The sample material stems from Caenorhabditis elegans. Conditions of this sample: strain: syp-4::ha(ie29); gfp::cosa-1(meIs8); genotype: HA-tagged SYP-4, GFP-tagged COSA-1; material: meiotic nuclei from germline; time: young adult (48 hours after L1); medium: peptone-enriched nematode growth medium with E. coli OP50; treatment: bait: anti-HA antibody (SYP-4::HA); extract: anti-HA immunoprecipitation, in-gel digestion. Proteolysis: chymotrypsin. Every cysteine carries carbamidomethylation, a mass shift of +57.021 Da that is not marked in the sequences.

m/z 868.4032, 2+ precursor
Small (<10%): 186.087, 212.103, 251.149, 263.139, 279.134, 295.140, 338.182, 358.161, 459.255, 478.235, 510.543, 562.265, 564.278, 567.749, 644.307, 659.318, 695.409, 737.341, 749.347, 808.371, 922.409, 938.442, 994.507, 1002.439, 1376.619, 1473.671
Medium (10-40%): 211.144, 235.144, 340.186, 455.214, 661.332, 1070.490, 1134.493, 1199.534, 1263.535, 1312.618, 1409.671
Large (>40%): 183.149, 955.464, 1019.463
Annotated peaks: 338.182 -> y2 +RY | 564.278 -> y4 +PE | 661.332 -> y5 +P | 808.371 -> y6 +M[Oxidation] | 922.409 -> y7 +N | 1019.463 -> y8 +P | 1134.493 -> y9 +D | 567.749 -> y9++ | 1263.535 -> y10 +E | 1376.619 -> y11 +L | 1473.671 -> y12 +P | 737.341 -> y12++ | 263.139 -> b2 +YV | 644.307 -> y5-NH3 | 955.464 -> y8-CH4SO | 1002.439 -> y8-NH3 | 1070.490 -> y9-CH4SO | 1199.534 -> y10-CH4SO | 1312.618 -> y11-CH4SO | 1409.671 -> y12-CH4SO | 235.144 -> a2 | 340.186 -> internal PLE | 358.161 -> internal LED | 455.214 -> internal PLED
Top candidate: YVPLEDPNM[Oxidation]PPERY, 99%
Mods: oxidation on M9
Mass error: -0.3 ppm
Matched intensity: 76%
Bonds covered: 10 of 13
Protein match: Innexin (inx-15, O61786)
Species: Caenorhabditis elegans
Measured neutral mass: 1734.792 Da
Order taken from the database: Y1-V2, P11-E12, R13-Y14